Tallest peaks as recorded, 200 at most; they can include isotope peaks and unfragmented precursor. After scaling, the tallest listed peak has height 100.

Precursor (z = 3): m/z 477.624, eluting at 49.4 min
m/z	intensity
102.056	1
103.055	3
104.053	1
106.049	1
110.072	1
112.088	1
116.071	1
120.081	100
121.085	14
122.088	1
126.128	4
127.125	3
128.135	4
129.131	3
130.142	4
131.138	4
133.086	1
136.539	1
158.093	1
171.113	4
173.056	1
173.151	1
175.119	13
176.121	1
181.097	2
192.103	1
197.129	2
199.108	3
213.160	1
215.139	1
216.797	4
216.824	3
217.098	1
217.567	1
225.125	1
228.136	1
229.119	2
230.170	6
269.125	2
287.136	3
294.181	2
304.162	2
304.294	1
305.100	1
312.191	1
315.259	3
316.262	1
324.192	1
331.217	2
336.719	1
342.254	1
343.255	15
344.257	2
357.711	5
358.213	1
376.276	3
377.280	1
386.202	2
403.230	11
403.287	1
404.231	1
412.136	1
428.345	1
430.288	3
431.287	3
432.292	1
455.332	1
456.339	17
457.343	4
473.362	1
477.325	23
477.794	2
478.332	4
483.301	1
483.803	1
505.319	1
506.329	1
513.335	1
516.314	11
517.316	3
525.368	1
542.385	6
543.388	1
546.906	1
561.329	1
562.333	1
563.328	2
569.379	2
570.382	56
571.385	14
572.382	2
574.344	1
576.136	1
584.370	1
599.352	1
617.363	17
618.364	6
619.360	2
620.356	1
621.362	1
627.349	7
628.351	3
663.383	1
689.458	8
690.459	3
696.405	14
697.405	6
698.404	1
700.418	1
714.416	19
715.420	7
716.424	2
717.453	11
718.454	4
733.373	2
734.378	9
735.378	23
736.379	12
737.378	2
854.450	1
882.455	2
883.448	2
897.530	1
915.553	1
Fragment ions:
y1 +R 175.119
y2 +E 304.162
y3 +V 403.230
y4 +I 516.314
y5 +T 617.363
y6 +P 714.416
y6^2+ 357.711
b1 +[TMT6plex]-L 343.255
b2 +L 456.339
b3 +N 570.382
b4 +F 717.453
b6 +PT 915.553
y1-NH3 158.093
y2-NH3 287.136
y3-NH3 386.202
y5-H2O 599.352
y6-H2O 696.405
b4-NH3 700.418
a1 315.259
a2 428.345
a3 542.385
a4 689.458
internal-PT-CO 171.113
internal-PT-H2O 181.097
internal-TI-H2O 197.129
internal-PT 199.108
internal-IV 213.160
internal-TI 215.139
internal-LN 228.136
internal-VE 229.119
internal-PTI-H2O 294.181
internal-PTI 312.191
immonium E 102.056
immonium R-NH3 112.088
immonium F 120.081
intact tag 230.170
tag reporter 126.128
tag reporter 127.125
tag reporter 128.135
tag reporter 129.131
tag reporter 130.142
tag reporter 131.138
immonium F 13C 121.085
immonium F 13C2 122.088
y1 13C 176.121
a1 13C 316.262
b1 13C 344.257
y6^2+ 13C 358.213
y3 13C 404.231
b2 13C 457.343
y4 13C 517.316
a3 13C 543.388
b3 13C 571.385
y5 13C 618.364
a4 13C 690.459
y6-H2O 13C 697.405
y6-H2O 13C2 698.404
y6 13C 715.420
y6 13C2 716.424
b4 13C 718.454
Best hit: [TMT6plex]-LLNFPTIVER
Estimated confidence: 0.99
Backbone bonds with an ion: 9 of 9; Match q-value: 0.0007; Taxon: Rattus norvegicus; Residues the ladder does not order: none

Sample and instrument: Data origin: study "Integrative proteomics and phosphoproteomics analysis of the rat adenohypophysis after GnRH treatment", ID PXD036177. Material from Rattus norvegicus was analysed. Digestion of the proteins employed trypsin. Peptides were fragmented with HCD and the spectra were recorded on Q Exactive HF.